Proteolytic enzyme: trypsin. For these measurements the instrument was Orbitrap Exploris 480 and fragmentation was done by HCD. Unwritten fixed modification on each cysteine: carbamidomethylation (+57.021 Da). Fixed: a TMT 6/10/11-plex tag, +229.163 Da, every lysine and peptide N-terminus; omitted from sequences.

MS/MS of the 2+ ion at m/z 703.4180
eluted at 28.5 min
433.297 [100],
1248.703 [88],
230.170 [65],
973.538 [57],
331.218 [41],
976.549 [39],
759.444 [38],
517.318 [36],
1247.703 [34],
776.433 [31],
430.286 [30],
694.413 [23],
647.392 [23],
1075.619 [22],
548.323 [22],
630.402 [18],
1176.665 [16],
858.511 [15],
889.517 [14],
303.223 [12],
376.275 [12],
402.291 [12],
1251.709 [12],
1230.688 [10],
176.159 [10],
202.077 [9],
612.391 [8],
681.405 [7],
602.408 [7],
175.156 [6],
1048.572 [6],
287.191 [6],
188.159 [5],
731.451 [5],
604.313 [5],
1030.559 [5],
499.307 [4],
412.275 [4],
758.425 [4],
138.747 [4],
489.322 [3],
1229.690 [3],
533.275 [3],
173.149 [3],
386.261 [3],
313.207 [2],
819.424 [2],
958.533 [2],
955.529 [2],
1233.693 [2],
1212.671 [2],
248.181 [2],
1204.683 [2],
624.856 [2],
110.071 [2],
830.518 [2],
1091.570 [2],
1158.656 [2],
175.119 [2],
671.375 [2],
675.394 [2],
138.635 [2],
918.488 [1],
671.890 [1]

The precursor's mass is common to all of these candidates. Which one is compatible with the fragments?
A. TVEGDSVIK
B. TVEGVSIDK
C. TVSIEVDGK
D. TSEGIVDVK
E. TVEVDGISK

Chosen: C (TVSIEVDGK). Count of matched b and y ions: 6 for A, 6 for B, 16 for C, 5 for D and 6 for E.

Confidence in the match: secure
Fragment ions:
y(1)	376.275
y(2)	433.297
y(3)	548.323
y(4)	647.392
y(5)	776.433
y(6)	889.517
y(7)	976.549
y(8)	1075.619
b(1)	331.218
b(2)	430.286
b(3)	517.318
b(4)	630.402
b(5)	759.444
b(6)	858.511
b(7)	973.538
b(8)	1030.559
y(5)-H2O	758.425
y(7)-H2O	958.533
b(2)-H2O	412.275
b(3)-H2O	499.307
b(4)-H2O	612.391
b(7)-H2O	955.529
a(1)	303.223
a(2)	402.291
a(3)	489.322
a(4)	602.408
a(5)	731.451
a(6)	830.518
precursor-H2O(2+)	694.413
tag ion	230.170